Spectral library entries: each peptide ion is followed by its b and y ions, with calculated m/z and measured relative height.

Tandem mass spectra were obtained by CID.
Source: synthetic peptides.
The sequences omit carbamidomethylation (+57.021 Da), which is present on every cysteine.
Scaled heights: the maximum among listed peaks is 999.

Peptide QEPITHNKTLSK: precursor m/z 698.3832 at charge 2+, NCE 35
234.145 ... 10 (y2)
258.108 ... 7 (b2)
345.711 ... 1 (y6²⁺)
347.229 ... 7 (y3)
353.680 ... 1 (b6²⁺)
355.161 ... 1 (b3)
414.240 ... 1 (y7²⁺)
448.277 ... 18 (y4)
464.764 ... 5 (y8²⁺)
468.245 ... 2 (b4)
474.749 ... 2 (b8²⁺)
521.306 ... 2 (y9²⁺)
569.293 ... 5 (b5)
569.833 ... 247 (y10²⁺)
576.372 ... 7 (y5)
581.814 ... 5 (b10²⁺)
690.414 ... 999 (y6)
706.352 ... 1 (b6)
820.395 ... 3 (b7)
827.473 ... 22 (y7)
928.521 ... 23 (y8)
948.490 ... 7 (b8)
1041.605 ... 1 (y9)
1049.537 ... 1 (b9)
1138.658 ... 51 (y10)
1162.621 ... 8 (b10)
1249.654 ... 3 (b11)
1267.700 ... 1 (y11)

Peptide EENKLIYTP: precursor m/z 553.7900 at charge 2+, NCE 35
217.118 ... 501 (y2)
251.119 ... 60 (b4²⁺)
259.092 ... 29 (b2)
364.203 ... 30 (b6²⁺)
367.726 ... 23 (y6²⁺)
373.135 ... 19 (b3)
380.182 ... 330 (y3)
493.266 ... 594 (y4)
496.258 ... 914 (b8²⁺)
501.230 ... 247 (b4)
606.350 ... 79 (y5)
614.314 ... 82 (b5)
727.398 ... 312 (b6)
734.445 ... 88 (y6)
848.488 ... 138 (y7)
890.462 ... 587 (b7)
977.530 ... 30 (y8)
991.509 ... 999 (b8)

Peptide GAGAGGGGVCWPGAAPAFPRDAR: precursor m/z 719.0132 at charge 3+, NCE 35
246.156 ... 128 (y2)
257.124 ... 31 (b4)
259.146 ... 8 (y4²⁺)
314.146 ... 41 (b5)
361.183 ... 458 (y3)
371.167 ... 59 (b6)
381.206 ... 25 (y6²⁺)
428.189 ... 33 (b7)
465.251 ... 96 (y8²⁺)
485.210 ... 73 (b8)
500.770 ... 56 (y9²⁺)
517.284 ... 42 (y4)
536.288 ... 29 (y10²⁺)
584.279 ... 95 (b9)
613.325 ... 439 (y12²⁺)
614.337 ... 123 (y5)
706.365 ... 384 (y13²⁺)
744.309 ... 31 (b10)
761.405 ... 51 (y6)
786.380 ... 682 (y14²⁺)
832.442 ... 126 (y7)
835.915 ... 83 (y15²⁺)
864.425 ... 327 (y16²⁺)
892.936 ... 355 (y17²⁺)
897.928 ... 119 (b20²⁺)
921.447 ... 500 (y18²⁺)
929.495 ... 40 (y8)
930.389 ... 95 (b11)
949.958 ... 999 (y19²⁺)
955.442 ... 432 (b21²⁺)
985.476 ... 74 (y20²⁺)
990.960 ... 34 (b22²⁺)
1000.532 ... 60 (y9)
1013.987 ... 62 (y21²⁺)
1027.441 ... 19 (b12)
1049.505 ... 53 (y22²⁺)
1071.569 ... 9 (y10)
1084.463 ... 11 (b13)
1128.591 ... 17 (y11)
1155.500 ... 18 (b14)
1225.644 ... 14 (y12)
1226.537 ... 40 (b15)
1323.590 ... 2 (b16)
1394.627 ... 3 (b17)
1541.695 ... 6 (b18)

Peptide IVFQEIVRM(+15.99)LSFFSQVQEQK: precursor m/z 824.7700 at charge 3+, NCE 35
275.171 ... 95 (y2)
316.174 ... 6 (y5²⁺)
360.228 ... 22 (b3)
380.203 ... 10 (y6²⁺)
404.214 ... 489 (y3)
423.719 ... 21 (y7²⁺)
488.287 ... 94 (b4)
493.295 ... 86 (b8²⁺)
497.254 ... 163 (y8²⁺)
532.273 ... 936 (y4)
566.813 ... 363 (b9²⁺)
570.788 ... 117 (y9²⁺)
614.304 ... 136 (y10²⁺)
617.329 ... 65 (b5)
623.355 ... 233 (b10²⁺)
631.341 ... 727 (y5)
666.871 ... 764 (b11²⁺)
670.846 ... 18 (y11²⁺)
730.413 ... 84 (b6)
744.364 ... 91 (y12²⁺)
759.400 ... 545 (y6)
813.939 ... 540 (b13²⁺)
829.482 ... 89 (b7)
846.432 ... 999 (y7)
871.948 ... 38 (y14²⁺)
921.485 ... 492 (b15²⁺)
928.490 ... 36 (y15²⁺)
985.583 ... 118 (b8)
993.012 ... 75 (y16²⁺)
993.500 ... 524 (y8)
1057.041 ... 44 (y17²⁺)
1130.575 ... 202 (y18²⁺)
1132.618 ... 112 (b9)
1140.568 ... 324 (y9)
1180.109 ... 20 (y19²⁺)
1227.600 ... 185 (y10)
1245.702 ... 238 (b10)
1332.734 ... 241 (b11)
1340.684 ... 7 (y11)
1479.803 ... 412 (b12)
1487.720 ... 5 (y12)
1626.871 ... 162 (b13)
1713.903 ... 45 (b14)
1841.962 ... 8 (b15)
1941.030 ... 4 (b16)

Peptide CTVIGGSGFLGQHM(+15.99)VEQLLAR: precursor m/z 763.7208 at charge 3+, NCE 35
246.156 ... 8 (y2)
262.086 ... 40 (b2)
359.240 ... 4 (y3)
361.154 ... 143 (b3)
365.216 ... 7 (y6²⁺)
472.324 ... 5 (y4)
474.238 ... 79 (b4)
488.268 ... 1 (y8²⁺)
531.260 ... 18 (b5)
556.798 ... 19 (y9²⁺)
588.281 ... 10 (b6)
600.383 ... 15 (y5)
649.338 ... 60 (y11²⁺)
657.817 ... 17 (b13²⁺)
675.313 ... 33 (b7)
729.425 ... 33 (y6)
731.334 ... 25 (b14²⁺)
732.334 ... 21 (b8)
779.414 ... 10 (y13²⁺)
780.869 ... 6 (b15²⁺)
807.925 ... 64 (y14²⁺)
828.494 ... 15 (y7)
845.390 ... 14 (b16²⁺)
851.441 ... 63 (y15²⁺)
879.403 ... 10 (b9)
879.951 ... 221 (y16²⁺)
908.462 ... 999 (y17²⁺)
909.419 ... 628 (b17²⁺)
965.004 ... 737 (y18²⁺)
965.961 ... 398 (b18²⁺)
975.529 ... 11 (y8)
992.487 ... 12 (b10)
1014.538 ... 493 (y19²⁺)
1022.503 ... 93 (b19²⁺)
1049.508 ... 9 (b11)
1065.062 ... 9 (y20²⁺)
1112.588 ... 5 (y9)
1177.567 ... 4 (b12)
1240.647 ... 3 (y10)
1297.668 ... 2 (y11)
1410.752 ... 1 (y12)
1560.730 ... 1 (b15)
1815.917 ... 1 (y17)

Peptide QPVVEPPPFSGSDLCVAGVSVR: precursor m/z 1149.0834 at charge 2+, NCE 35
361.219 ... 30 (y3)
424.255 ... 12 (b4)
460.288 ... 4 (y4)
517.309 ... 28 (y5)
553.298 ... 34 (b5)
588.346 ... 33 (y6)
610.309 ... 11 (y12²⁺)
687.415 ... 16 (y7)
727.359 ... 6 (y14²⁺)
747.404 ... 5 (b7)
775.885 ... 16 (y15²⁺)
824.412 ... 62 (y16²⁺)
844.456 ... 14 (b8)
847.445 ... 35 (y8)
872.938 ... 999 (y17²⁺)
937.459 ... 32 (y18²⁺)
960.530 ... 87 (y9)
986.993 ... 28 (y19²⁺)
991.525 ... 19 (b9)
1036.528 ... 33 (y20²⁺)
1075.556 ... 39 (y10)
1078.557 ... 20 (b10)
1135.578 ... 12 (b11)
1162.589 ... 19 (y11)
1219.610 ... 60 (y12)
1222.610 ... 15 (b12)
1306.642 ... 34 (y13)
1337.637 ... 18 (b13)
1450.721 ... 30 (b14)
1453.710 ... 18 (y14)
1550.763 ... 26 (y15)
1610.752 ... 2 (b15)
1647.816 ... 98 (y16)
1709.820 ... 13 (b16)
1744.869 ... 448 (y17)
1780.857 ... 8 (b17)
1837.879 ... 2 (b18)
1873.911 ... 34 (y18)
1936.947 ... 10 (b19)
1972.980 ... 10 (y19)

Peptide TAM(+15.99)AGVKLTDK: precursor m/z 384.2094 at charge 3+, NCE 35
147.113 ... 109 (y1)
173.092 ... 64 (b2)
182.097 ... 6 (y3²⁺)
238.639 ... 8 (y4²⁺)
262.140 ... 10 (y2)
302.687 ... 120 (y5²⁺)
320.127 ... 19 (b3)
338.178 ... 61 (b7²⁺)
352.221 ... 52 (y6²⁺)
363.187 ... 999 (y3)
391.165 ... 25 (b4)
394.720 ... 186 (b8²⁺)
416.250 ... 84 (y8²⁺)
445.244 ... 142 (b9²⁺)
448.186 ... 10 (b5)
476.271 ... 45 (y4)
489.768 ... 558 (y9²⁺)
502.758 ... 81 (b10²⁺)
525.287 ... 212 (y10²⁺)
547.254 ... 213 (b6)
604.366 ... 315 (y5)
675.349 ... 44 (b7)
703.435 ... 1 (y6)
760.456 ... 3 (y7)
788.433 ... 71 (b8)
831.493 ... 1 (y8)
889.481 ... 1 (b9)

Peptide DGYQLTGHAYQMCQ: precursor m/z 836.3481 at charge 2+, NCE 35
307.107 ... 364 (y2)
336.119 ... 26 (b3)
436.698 ... 3 (b8²⁺)
438.148 ... 346 (y3)
464.178 ... 41 (b4)
469.186 ... 1 (y7²⁺)
472.217 ... 4 (b9²⁺)
548.221 ... 146 (y9²⁺)
553.749 ... 19 (b10²⁺)
566.206 ... 307 (y4)
577.262 ... 90 (b5)
604.763 ... 13 (y10²⁺)
617.778 ... 212 (b11²⁺)
668.792 ... 78 (y11²⁺)
678.309 ... 95 (b6)
683.298 ... 188 (b12²⁺)
729.269 ... 103 (y5)
735.331 ... 21 (b7)
750.324 ... 53 (y12²⁺)
763.314 ... 583 (b13²⁺)
778.835 ... 78 (y13²⁺)
800.307 ... 84 (y6)
872.390 ... 76 (b8)
937.365 ... 40 (y7)
943.427 ... 162 (b9)
994.387 ... 239 (y8)
1095.435 ... 254 (y9)
1106.490 ... 837 (b10)
1208.519 ... 122 (y10)
1234.549 ... 999 (b11)
1336.577 ... 17 (y11)
1365.589 ... 926 (b12)
1499.641 ... 1 (y12)
1525.620 ... 277 (b13)

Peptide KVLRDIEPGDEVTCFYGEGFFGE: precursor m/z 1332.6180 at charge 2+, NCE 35
497.356 ... 48 (b4)
499.219 ... 17 (y4)
556.240 ... 18 (y5)
612.383 ... 166 (b5)
676.364 ... 6 (b12²⁺)
685.283 ... 27 (y6)
725.467 ... 157 (b6)
742.304 ... 152 (y7)
806.904 ... 7 (b14²⁺)
854.509 ... 999 (b7)
880.438 ... 22 (b15²⁺)
905.368 ... 123 (y8)
951.562 ... 24 (b8)
990.480 ... 55 (b17²⁺)
1008.584 ... 53 (b9)
1052.436 ... 88 (y9)
1055.001 ... 73 (b18²⁺)
1123.611 ... 554 (b10)
1157.046 ... 29 (b20²⁺)
1162.494 ... 17 (y20²⁺)
1212.467 ... 53 (y10)
1252.653 ... 170 (b11)
1268.570 ... 90 (y22²⁺)
1313.514 ... 50 (y11)

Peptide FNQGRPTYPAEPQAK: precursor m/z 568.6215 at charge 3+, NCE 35
218.150 ... 8 (y2)
222.134 ... 3 (y4²⁺)
262.119 ... 104 (b2)
286.656 ... 5 (y5²⁺)
302.154 ... 5 (b5²⁺)
322.174 ... 7 (y6²⁺)
346.208 ... 6 (y3)
370.701 ... 635 (y7²⁺)
390.177 ... 52 (b3)
401.204 ... 26 (b7²⁺)
443.261 ... 127 (y4)
447.199 ... 13 (b4)
452.232 ... 78 (y8²⁺)
482.735 ... 441 (b8²⁺)
502.756 ... 25 (y9²⁺)
531.262 ... 109 (b9²⁺)
551.282 ... 131 (y10²⁺)
572.304 ... 19 (y5)
603.300 ... 44 (b5)
629.333 ... 39 (y11²⁺)
631.302 ... 79 (b11²⁺)
643.341 ... 125 (y6)
657.844 ... 700 (y12²⁺)
700.353 ... 18 (b6)
721.873 ... 999 (y13²⁺)
740.394 ... 506 (y7)
743.857 ... 23 (b13²⁺)
778.894 ... 101 (y14²⁺)
779.376 ... 89 (b14²⁺)
801.400 ... 63 (b7)
903.457 ... 33 (y8)
964.464 ... 185 (b8)
1004.505 ... 3 (y9)
1061.516 ... 2 (b9)
1101.557 ... 5 (y10)
1132.553 ... 1 (b10)
1261.596 ... 1 (b11)

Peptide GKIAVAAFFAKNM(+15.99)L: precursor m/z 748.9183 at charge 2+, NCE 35
279.137 ... 70 (y2)
299.208 ... 79 (b3)
306.197 ... 1 (b7²⁺)
370.245 ... 204 (b4)
393.180 ... 212 (y3)
453.266 ... 8 (b9²⁺)
469.313 ... 491 (b5)
479.247 ... 14 (y8²⁺)
521.275 ... 522 (y4)
540.350 ... 531 (b6)
552.832 ... 32 (b11²⁺)
564.299 ... 13 (y10²⁺)
592.312 ... 522 (y5)
609.853 ... 176 (b12²⁺)
611.388 ... 649 (b7)
656.360 ... 15 (y12²⁺)
683.371 ... 999 (b13²⁺)
720.408 ... 88 (y13²⁺)
739.381 ... 953 (y6)
758.456 ... 383 (b8)
886.449 ... 841 (y7)
905.524 ... 499 (b9)
957.486 ... 837 (y8)
976.561 ... 688 (b10)
1028.523 ... 992 (y9)
1104.656 ... 427 (b11)
1127.592 ... 338 (y10)
1198.629 ... 279 (y11)
1218.699 ... 153 (b12)
1311.713 ... 139 (y12)
1365.735 ... 4 (b13)

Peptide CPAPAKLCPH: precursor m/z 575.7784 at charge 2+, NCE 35
253.130 ... 219 (y2)
258.091 ... 93 (b2)
313.160 ... 17 (b6²⁺)
329.128 ... 718 (b3)
363.192 ... 63 (y6²⁺)
411.718 ... 183 (y7²⁺)
413.160 ... 79 (y3)
426.181 ... 32 (b4)
447.237 ... 678 (y8²⁺)
449.717 ... 38 (b8²⁺)
495.763 ... 86 (y9²⁺)
497.218 ... 66 (b5)
498.244 ... 171 (b9²⁺)
526.244 ... 109 (y4)
625.313 ... 29 (b6)
654.339 ... 77 (y5)
725.376 ... 52 (y6)
738.397 ... 62 (b7)
822.429 ... 999 (y7)
893.466 ... 199 (y8)
898.427 ... 315 (b8)
990.519 ... 16 (y9)
995.480 ... 55 (b9)

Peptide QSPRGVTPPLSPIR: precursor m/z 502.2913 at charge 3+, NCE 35
175.119 ... 15 (y1)
193.132 ... 2 (y3²⁺)
216.098 ... 8 (b2)
235.130 ... 4 (b4²⁺)
236.648 ... 4 (y4²⁺)
288.203 ... 4 (y2)
313.151 ... 6 (b3)
313.174 ... 6 (b6²⁺)
341.716 ... 35 (y6²⁺)
363.698 ... 27 (b7²⁺)
385.256 ... 39 (y3)
390.242 ... 999 (y7²⁺)
412.225 ... 36 (b8²⁺)
440.766 ... 72 (y8²⁺)
460.751 ... 33 (b9²⁺)
469.252 ... 10 (b4)
472.288 ... 105 (y4)
490.300 ... 135 (y9²⁺)
517.293 ... 25 (b10²⁺)
526.273 ... 3 (b5)
560.809 ... 17 (b11²⁺)
585.372 ... 50 (y5)
596.862 ... 8 (y11²⁺)
609.336 ... 14 (b12²⁺)
625.342 ... 25 (b6)
645.388 ... 165 (y12²⁺)
682.425 ... 186 (y6)
688.904 ... 25 (y13²⁺)
726.389 ... 153 (b7)
779.477 ... 85 (y7)
823.442 ... 1 (b8)
880.525 ... 7 (y8)
920.495 ... 1 (b9)
1033.579 ... 1 (b10)
1036.615 ... 1 (y10)
1120.611 ... 1 (b11)

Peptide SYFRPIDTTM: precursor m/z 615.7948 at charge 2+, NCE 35
251.103 ... 476 (b2)
251.106 ... 476 (y2)
326.166 ... 47 (b5²⁺)
352.154 ... 97 (y3)
398.171 ... 62 (b3)
417.213 ... 20 (y7²⁺)
440.222 ... 28 (b7²⁺)
467.181 ... 181 (y4)
490.745 ... 207 (b8²⁺)
490.747 ... 207 (y8²⁺)
541.269 ... 968 (b9²⁺)
554.272 ... 507 (b4)
572.279 ... 84 (y9²⁺)
580.265 ... 73 (y5)
651.325 ... 23 (b5)
677.317 ... 467 (y6)
764.409 ... 501 (b6)
833.419 ... 189 (y7)
879.436 ... 339 (b7)
980.484 ... 999 (b8)
980.487 ... 999 (y8)
1081.531 ... 501 (b9)